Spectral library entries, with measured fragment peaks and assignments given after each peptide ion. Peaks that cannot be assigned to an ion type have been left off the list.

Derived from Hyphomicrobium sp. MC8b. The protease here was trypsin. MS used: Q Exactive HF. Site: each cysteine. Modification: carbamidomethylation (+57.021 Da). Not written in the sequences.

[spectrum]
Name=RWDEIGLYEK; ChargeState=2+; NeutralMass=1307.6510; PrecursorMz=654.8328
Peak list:
136.076/1.000 [Y immonium]
757.360/0.621 [b6]
870.446/0.579 [b7]
842.453/0.554 [a7]
129.102/0.552 [y1-H2O]
147.113/0.517 [y1]
258.144/0.459 [y2-H2O]
130.086/0.456 [y1-NH3]
1005.513/0.387 [a8]
458.213/0.311 [b3]
587.257/0.260 [b4]
1033.515/0.194 [b8]
1134.560/0.191 [a9]
102.055/0.172 [E immonium]
276.155/0.153 [y2]
1162.553/0.144 [b9]
439.220/0.139 [y3]
265.117/0.107 [int YE-CO]
740.334/0.092 [b6-NH3]
293.114/0.074 [int YE]
700.336/0.073 [b5]
112.087/0.040 [R-NH3 immonium]
853.418/0.038 [b7-NH3]
570.230/0.036 [b4-NH3]
441.188/0.034 [b3-NH3]
315.192/0.032 [a2]
729.368/0.032 [a6]
609.320/0.029 [y5]
672.348/0.025 [a5]
343.187/0.023 [b2]
Confidence: 99%

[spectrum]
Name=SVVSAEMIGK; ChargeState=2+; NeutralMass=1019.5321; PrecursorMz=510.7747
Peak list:
159.113/1.000 [a2]
187.108/0.394 [b2]
72.081/0.363 [V immonium]
288.119/0.150 [int SAE]
204.134/0.144 [y2]
129.102/0.137 [y1-H2O]
86.097/0.131 [L/I immonium]
735.371/0.130 [y7]
317.218/0.115 [y3]
419.159/0.105 [int SAEM]
84.081/0.074 [K-NH3 immonium]
147.113/0.067 [y1]
448.259/0.067 [y4]
648.339/0.059 [y6]
834.437/0.058 [y8]
159.076/0.052 [int SA]
332.127/0.044 [int AEM]
130.086/0.039 [y1-NH3]
387.188/0.038 [int VSAE]
201.087/0.035 [int AE]
186.124/0.030 [y2-H2O]
104.053/0.028 [M immonium]
261.089/0.028 [int EM]
169.098/0.027 [b2-H2O]
84.045/0.025 [E-H2O immonium]
577.299/0.023 [y5]
131.081/0.019 [int SA-CO]
Confidence: 99%

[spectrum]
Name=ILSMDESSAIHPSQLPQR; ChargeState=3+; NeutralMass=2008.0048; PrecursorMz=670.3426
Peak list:
825.457/1.000 [y7]
199.180/0.460 [a2]
962.516/0.440 [y8]
227.175/0.149 [b2]
191.085/0.112 [int SM-CO]
400.229/0.108 [y3]
1075.601/0.098 [y9]
383.202/0.092 [y3-NH3]
1233.671/0.092 [y11]
175.119/0.084 [y1]
1320.709/0.080 [y12]
245.076/0.064 [int DE]
728.400/0.061 [y6]
1146.629/0.059 [y10]
513.314/0.055 [y4]
219.080/0.055 [int SM]
334.106/0.053 [int SMD]
481.759/0.045 [y8(2+)]
332.107/0.028 [int DES]
314.207/0.028 [b3]
235.118/0.026 [int HP]
201.124/0.024 [int LS]
296.197/0.024 [b3-H2O]
472.753/0.023 [y8-H2O(2+)]
740.336/0.023 [b14-NH3(2+)]
891.918/0.023 [y16(2+)]
660.853/0.022 [y12(2+)]
944.511/0.019 [y8-H2O]
201.069/0.018 [int SM-H2O]
848.409/0.018 [y15(2+)]
1564.767/0.017 [y14]
159.076/0.016 [int SA]
173.128/0.016 [int LS-CO]
247.073/0.016 [int MD]
Confidence: 99%

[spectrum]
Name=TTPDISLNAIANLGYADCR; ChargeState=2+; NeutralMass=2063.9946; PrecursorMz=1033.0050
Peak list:
335.149/1.000 [y2]
1039.463/0.789 [y9]
213.087/0.774 [int PD]
1337.627/0.581 [y12]
1537.745/0.484 [y14]
1152.547/0.480 [y10]
741.298/0.379 [y6]
1223.587/0.355 [y11]
326.171/0.285 [int PDI]
968.423/0.283 [y8]
1450.709/0.224 [y13]
854.382/0.163 [y7]
175.121/0.141 [y1]
413.205/0.131 [int PDIS]
185.092/0.104 [b2-H2O]
203.102/0.088 [b2]
201.123/0.076 [int IS]
666.274/0.074 [y5-H2O]
1320.595/0.073 [y12-NH3]
386.205/0.071 [int SLNA]
521.213/0.070 [y4]
450.178/0.064 [y3]
318.122/0.063 [y2-NH3]
1862.902/0.062 [y17]
684.274/0.061 [y5]
1650.840/0.057 [y15]
314.135/0.053 [int TPD]
1520.713/0.053 [y14-NH3]
175.105/0.045 [a2]
315.165/0.027 [int SLN]
397.168/0.027 [b4-H2O]
433.150/0.026 [y3-NH3]
526.287/0.026 [int PDISL]
1765.873/0.025 [y16]
158.093/0.025 [y1-NH3]
Confidence: 99%